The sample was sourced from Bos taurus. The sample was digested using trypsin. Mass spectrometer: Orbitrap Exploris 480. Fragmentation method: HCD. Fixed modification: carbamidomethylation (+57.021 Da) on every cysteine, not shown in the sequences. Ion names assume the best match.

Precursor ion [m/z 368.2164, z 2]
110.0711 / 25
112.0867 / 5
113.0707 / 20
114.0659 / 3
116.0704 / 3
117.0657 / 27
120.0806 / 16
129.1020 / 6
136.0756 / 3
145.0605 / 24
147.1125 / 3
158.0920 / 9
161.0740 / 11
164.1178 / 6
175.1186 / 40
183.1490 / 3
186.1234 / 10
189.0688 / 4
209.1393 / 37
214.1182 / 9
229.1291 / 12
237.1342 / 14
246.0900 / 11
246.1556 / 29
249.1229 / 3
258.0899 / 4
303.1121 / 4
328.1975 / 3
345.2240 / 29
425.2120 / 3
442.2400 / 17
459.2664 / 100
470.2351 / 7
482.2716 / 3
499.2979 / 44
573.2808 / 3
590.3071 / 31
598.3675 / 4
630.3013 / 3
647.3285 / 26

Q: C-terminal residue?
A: Arginine (R).

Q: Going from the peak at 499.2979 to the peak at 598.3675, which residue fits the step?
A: With a residue mass of 99.0684, valine (V) matches the gap of 99.0696.

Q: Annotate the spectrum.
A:
ion	m/z
y1	175.1186
y5	499.2979
y6	598.3675
b2	237.1342
y1-NH3	158.0920
y5-NH3	482.2716
a2	209.1393
immonium H	110.0711
immonium R-NH3	112.0867

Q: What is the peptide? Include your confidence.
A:
- HVPLGGR	good, 90%